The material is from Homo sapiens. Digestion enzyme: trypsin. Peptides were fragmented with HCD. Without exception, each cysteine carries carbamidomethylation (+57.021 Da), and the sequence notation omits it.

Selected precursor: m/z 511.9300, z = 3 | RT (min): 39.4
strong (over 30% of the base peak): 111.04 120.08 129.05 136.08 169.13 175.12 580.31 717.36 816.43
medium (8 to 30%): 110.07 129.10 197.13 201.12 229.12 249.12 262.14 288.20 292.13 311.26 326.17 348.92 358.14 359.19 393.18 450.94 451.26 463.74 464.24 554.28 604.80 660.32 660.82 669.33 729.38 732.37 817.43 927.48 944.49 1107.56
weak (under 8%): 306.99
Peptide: PVETYQVHEYLR
Estimated confidence: very likely
Modifications: none
Molecular formula: C70H104N18O21
Calculated monoisotopic mass: 1532.7623 Da
Error: +3.8 ppm
Taxon: Homo sapiens
Neutral mass: 1532.768 Da
Residues whose order the peaks leave open: P1-V2
Assigned peaks: imm(H) at 110.07; imm(Y) at 136.08; a2 at 169.13; y1 at 175.12; b2 at 197.13; VE-CO internal at 201.12; VE internal at 229.12; y2 at 288.20; YQ internal at 292.13; b3 at 326.17; y5(2+) at 359.19; TYQ internal at 393.18; y3 at 451.26; y7-H2O(2+) at 463.74; y7-NH3(2+) at 464.24; y8(2+) at 554.28; y4 at 580.31; y9(2+) at 604.80; y10-H2O(2+) at 660.32; y10-H2O(2+) iso1 at 660.82; y10(2+) at 669.33; y5 at 717.36; y6 at 816.43; y7 at 944.49; y8 at 1107.56